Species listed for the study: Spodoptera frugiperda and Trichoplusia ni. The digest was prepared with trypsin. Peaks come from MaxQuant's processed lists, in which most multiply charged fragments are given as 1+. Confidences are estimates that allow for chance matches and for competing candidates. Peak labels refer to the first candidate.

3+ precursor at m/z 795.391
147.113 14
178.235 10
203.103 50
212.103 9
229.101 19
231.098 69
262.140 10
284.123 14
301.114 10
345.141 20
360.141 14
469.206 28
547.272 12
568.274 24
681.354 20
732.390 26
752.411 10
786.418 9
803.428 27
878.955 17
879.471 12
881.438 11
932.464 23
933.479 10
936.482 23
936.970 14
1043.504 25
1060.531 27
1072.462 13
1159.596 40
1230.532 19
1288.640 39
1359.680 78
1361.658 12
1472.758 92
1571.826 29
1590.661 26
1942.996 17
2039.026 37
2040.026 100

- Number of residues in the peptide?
  Peptide length = 23 residues.

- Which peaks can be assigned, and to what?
  y1+ = 147.113, y2+ = 262.140, y5+ = 547.272, y7+ = 732.390, y8+ = 803.428, y9+ = 932.464, y10+ = 1060.531, y11+ = 1159.596, y12+ = 1288.640, y13+ = 1359.680, y14+ = 1472.758, y15+ = 1571.826, y15++ = 786.418, y17++ = 878.955, y18++ = 936.482, y19+ = 1942.996, y20+ = 2040.026, b2+ = 231.098, b3+ = 345.141, y10-NH3+ = 1043.504, a2+ = 203.103, int(NP) = 212.103, int(PAN[+0.9840]) = 284.123, int(N[+0.9840]GQ) = 301.114, int(PAN[+0.9840]GQ) = 469.206, int(PAN[+0.9840]GQV) = 568.274

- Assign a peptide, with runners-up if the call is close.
  1. TENPAN[+0.9840]GQVIAEVQEAGKADVDK	confident, 98%

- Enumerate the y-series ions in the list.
  y1, y2, y5, y7, y8, y9, y10, y11, y12, y13, y14, y15, y17, y18, y19 and y20.

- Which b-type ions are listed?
  b2 and b3.

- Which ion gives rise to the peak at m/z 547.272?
  For m/z 547.272, the assignment is y5+: the last 5 residues (ADVDK), charge 1+.